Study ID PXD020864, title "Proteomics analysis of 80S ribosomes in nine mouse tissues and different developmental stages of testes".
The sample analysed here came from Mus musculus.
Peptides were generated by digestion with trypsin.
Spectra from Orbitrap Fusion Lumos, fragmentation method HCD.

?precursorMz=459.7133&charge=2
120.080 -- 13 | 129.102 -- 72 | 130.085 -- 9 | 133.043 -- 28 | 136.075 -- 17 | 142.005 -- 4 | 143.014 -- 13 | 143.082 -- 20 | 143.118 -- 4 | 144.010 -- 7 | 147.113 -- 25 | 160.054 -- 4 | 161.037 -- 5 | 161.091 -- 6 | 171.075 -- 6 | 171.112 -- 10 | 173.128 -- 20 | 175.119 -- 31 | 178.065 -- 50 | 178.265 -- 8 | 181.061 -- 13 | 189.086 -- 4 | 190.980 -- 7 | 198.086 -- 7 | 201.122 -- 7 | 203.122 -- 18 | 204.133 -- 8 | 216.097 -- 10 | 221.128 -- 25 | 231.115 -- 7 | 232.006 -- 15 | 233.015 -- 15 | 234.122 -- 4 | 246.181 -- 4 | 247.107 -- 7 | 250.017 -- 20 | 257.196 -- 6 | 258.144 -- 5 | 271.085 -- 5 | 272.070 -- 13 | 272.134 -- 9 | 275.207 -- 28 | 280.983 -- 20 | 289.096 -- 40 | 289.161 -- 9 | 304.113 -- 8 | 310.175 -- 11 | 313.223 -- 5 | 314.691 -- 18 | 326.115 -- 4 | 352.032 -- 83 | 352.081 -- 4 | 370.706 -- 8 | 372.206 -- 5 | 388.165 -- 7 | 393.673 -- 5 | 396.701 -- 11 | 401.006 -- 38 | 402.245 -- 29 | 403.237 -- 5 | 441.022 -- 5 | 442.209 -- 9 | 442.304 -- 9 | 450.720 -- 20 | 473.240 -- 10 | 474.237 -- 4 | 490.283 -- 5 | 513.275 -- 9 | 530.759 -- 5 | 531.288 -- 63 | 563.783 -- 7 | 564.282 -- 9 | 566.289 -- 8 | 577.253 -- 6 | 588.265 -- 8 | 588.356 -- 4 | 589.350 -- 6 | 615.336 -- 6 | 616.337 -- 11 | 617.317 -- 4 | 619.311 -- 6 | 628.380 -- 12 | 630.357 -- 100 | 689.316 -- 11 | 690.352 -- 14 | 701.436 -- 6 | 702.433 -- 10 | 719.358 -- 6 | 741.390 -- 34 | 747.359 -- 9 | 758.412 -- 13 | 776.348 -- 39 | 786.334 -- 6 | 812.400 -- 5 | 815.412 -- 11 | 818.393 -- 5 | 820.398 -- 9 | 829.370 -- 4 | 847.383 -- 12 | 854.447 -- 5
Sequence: AASTDYYK (90%)
Chemical formula: C41H59N9O15 | Error: -1.1 ppm | Bonds covered: 7 of 7 | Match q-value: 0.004 | From protein: Pyruvate dehydrogenase E1 component subunit alpha, somatic form, mitochondrial (Pdha1, P35486) | Position in protein: 237-244 | Organism: Mus musculus
Assignments: 147.113 y1, 310.175 y2, 473.240 y3, 588.265 y4, 689.316 y5, 776.348 y6, 847.383 y7, 143.082 b2, 129.102 y1-H2O, 130.085 y1-NH3, 829.370 y7-H2O, 136.075 Imm-Y